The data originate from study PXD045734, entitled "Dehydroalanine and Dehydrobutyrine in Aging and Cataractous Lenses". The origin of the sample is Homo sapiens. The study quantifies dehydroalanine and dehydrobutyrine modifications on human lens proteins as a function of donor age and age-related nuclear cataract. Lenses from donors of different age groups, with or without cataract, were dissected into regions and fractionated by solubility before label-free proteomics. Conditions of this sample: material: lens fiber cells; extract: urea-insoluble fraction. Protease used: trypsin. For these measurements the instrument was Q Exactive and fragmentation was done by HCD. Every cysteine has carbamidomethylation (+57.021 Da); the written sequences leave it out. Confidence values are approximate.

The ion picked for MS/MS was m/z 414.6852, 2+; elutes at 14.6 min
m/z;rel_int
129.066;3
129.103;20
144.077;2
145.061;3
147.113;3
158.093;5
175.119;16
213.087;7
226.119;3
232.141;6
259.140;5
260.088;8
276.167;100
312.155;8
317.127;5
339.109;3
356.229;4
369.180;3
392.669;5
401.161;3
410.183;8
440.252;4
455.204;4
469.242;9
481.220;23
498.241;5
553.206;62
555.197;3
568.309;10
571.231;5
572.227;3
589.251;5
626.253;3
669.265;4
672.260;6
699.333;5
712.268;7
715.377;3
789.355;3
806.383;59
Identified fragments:
* 175.119 = y_1
* 276.167 = y_2
* 317.127 = b_3
* 553.206 = b_5
* 158.093 = y_1-NH3
* 259.140 = y_2-NH3
* 712.268 = y_6-NH3
* 129.103 = a_2
Peptide call: VGCVDTR + a sodium ion in place of a proton (+21.982 Da) (site open) - leaning